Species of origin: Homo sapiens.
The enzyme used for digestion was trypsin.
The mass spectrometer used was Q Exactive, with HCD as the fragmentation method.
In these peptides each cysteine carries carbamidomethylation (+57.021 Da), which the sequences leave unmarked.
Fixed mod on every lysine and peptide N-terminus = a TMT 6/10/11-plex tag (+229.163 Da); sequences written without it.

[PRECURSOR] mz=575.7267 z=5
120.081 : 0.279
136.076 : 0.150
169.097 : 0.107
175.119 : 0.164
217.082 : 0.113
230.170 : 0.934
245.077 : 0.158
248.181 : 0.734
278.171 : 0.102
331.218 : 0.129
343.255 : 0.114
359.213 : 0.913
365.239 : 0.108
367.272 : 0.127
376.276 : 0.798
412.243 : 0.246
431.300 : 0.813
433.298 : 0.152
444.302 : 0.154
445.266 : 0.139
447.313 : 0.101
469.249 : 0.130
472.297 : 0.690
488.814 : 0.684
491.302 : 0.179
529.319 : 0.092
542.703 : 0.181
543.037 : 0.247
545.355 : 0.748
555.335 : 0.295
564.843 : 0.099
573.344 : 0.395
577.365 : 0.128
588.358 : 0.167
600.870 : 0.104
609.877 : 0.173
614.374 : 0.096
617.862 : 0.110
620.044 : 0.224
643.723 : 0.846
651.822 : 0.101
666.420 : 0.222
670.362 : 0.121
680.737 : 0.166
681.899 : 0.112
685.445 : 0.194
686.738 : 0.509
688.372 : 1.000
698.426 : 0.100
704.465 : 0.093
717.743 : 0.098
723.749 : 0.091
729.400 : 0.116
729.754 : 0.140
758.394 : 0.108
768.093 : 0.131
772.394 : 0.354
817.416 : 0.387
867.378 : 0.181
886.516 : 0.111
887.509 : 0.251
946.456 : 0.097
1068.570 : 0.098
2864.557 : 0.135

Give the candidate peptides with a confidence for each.
ELTDEEAERLQLEIDQKK
Assignment confidence: firm, 99%

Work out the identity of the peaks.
{"int TD": 217.082, "cleaved tag": 230.170, "int DE": 245.077, "a(1)": 331.218, "b(1)": 359.213, "y(2)(2+)": 367.272, "y(1)": 376.276, "y(3)(2+)": 431.300, "a(2)": 444.302, "b(2)": 472.297, "y(4)(2+)": 488.814, "y(5)(2+)": 545.355, "b(3)-H2O": 555.335, "b(3)": 573.344, "y(6)-H2O(2+)": 600.870, "y(6)(2+)": 609.877, "y(11)(3+)": 620.044, "y(12)(3+)": 643.723, "b(9)(2+)": 651.822, "y(7)(2+)": 666.420, "b(4)-H2O": 670.362, "y(13)(3+)": 686.738, "b(4)": 688.372, "y(14)(3+)": 729.754, "y(15)(3+)": 768.093, "b(11)(2+)": 772.394, "b(5)": 817.416, "b(6)": 946.456}

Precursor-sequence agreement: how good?
m/z (calc) = 575.7264; error = +0.6 ppm.

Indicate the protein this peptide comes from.
Nuclear migration protein nudC (NUDC, Q9Y266), residues 106 to 123.